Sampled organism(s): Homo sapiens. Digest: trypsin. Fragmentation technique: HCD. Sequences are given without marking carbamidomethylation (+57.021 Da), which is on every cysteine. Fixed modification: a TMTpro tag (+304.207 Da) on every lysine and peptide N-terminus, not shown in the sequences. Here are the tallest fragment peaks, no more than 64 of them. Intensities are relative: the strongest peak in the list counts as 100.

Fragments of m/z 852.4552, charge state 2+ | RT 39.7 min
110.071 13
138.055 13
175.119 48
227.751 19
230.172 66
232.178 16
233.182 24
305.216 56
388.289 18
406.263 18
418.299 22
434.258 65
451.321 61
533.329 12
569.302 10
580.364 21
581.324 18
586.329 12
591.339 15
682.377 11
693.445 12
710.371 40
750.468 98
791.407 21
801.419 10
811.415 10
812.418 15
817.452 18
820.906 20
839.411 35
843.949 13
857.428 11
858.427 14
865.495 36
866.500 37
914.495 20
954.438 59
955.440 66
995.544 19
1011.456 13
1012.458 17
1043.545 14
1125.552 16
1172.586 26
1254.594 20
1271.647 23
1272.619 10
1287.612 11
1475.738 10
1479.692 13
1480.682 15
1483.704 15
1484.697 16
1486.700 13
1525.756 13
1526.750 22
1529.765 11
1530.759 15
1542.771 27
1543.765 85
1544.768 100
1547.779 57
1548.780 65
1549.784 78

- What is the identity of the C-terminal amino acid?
  K = lysine.

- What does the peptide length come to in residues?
  A total of 9 residues.

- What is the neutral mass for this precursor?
  1702.896 Da, where the mass equals 2 times (m/z − 1.00728).

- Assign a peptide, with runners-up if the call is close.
  EFEEN[Deamidated]GLEK 0.99

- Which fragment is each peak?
  * 305.216 = cleaved tag
* 406.263 = a1
* 434.258 = b1
* 451.321 = y1
* 580.364 = y2
* 581.324 = b2
* 682.377 = a3
* 693.445 = y3
* 710.371 = b3
* 750.468 = y4
* 811.415 = a4
* 839.411 = b4
* 843.949 = parent-NH3++
* 865.495 = y5
* 866.500 = y5 isotope
* 954.438 = b5
* 955.440 = b5 isotope
* 1011.456 = b6

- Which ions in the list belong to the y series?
  y1, y2, y3, y4 and y5.